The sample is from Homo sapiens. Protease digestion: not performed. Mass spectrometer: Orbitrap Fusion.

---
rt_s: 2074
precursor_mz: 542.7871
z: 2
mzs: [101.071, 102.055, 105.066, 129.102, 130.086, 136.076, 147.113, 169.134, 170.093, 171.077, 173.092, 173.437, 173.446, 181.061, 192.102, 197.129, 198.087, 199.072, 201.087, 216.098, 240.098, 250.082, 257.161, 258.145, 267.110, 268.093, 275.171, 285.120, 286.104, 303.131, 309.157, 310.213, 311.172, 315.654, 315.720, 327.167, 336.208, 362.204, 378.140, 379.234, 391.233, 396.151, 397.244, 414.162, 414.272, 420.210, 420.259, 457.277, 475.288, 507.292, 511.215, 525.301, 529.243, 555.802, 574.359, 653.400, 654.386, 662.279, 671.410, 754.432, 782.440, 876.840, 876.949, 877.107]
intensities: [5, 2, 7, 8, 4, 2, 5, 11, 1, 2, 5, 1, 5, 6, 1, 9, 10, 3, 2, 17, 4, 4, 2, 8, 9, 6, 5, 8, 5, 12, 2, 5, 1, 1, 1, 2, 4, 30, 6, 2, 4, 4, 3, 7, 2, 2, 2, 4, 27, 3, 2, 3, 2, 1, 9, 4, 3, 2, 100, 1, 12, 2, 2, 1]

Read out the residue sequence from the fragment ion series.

The precursor is at m/z 542.7871, its charge is 2+, and its neutral mass is 1083.560 Da.

We read the y series from the C-terminus, starting from water plus a proton (19.018):
y1 147.113: +128.095 = K
y2 275.171: +128.058 = Q
y3 362.204: +87.033 = S
y4 475.288: +113.084 = L/I
y5 574.359: +99.071 = V
y6 671.410: +97.051 = P
Taking the last y ion from MH+ leaves 413.16 = a gap, left open

Here is the b series, read from the N-terminus and starting from a proton (1.007):
b 199.072: +198.065 = a gap, left open
b 286.104: +87.032 = S
b 414.162: +128.058 = Q
b 511.215: +97.053 = P

Partial sequence: {198.065}SQPVLSQK. L = Leu or Ile.

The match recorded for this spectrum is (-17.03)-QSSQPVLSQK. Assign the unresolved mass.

The gap of 198.065 is (-17.03)-QS, calculated 198.064.
Whole peptide: calculated 1083.556 Da, measured 1083.560.

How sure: firm, 99%
Fragment assignments:
147.11  y1
275.17  y2
362.20  y3
475.29  y4
574.36  y5
671.41  y6
336.21  y6++
199.07  b2
286.10  b3
414.16  b4
511.22  b5
129.10  y1-H2O
130.09  y1-NH3
257.16  y2-H2O
258.15  y2-NH3
457.28  y4-H2O
653.40  y6-H2O
654.39  y6-NH3
782.44  y7-NH3
391.23  y7-H2O++
181.06  b2-H2O
268.09  b3-H2O
396.15  b4-H2O
171.08  a2
169.13  internal PV-CO
197.13  internal PV
198.09  internal SQ-H2O
216.10  internal SQ
285.12  internal SSQ-H2O
303.13  internal SSQ
310.21  internal PVL
397.24  internal PVLS
525.30  internal PVLSQ
101.07  Q immonium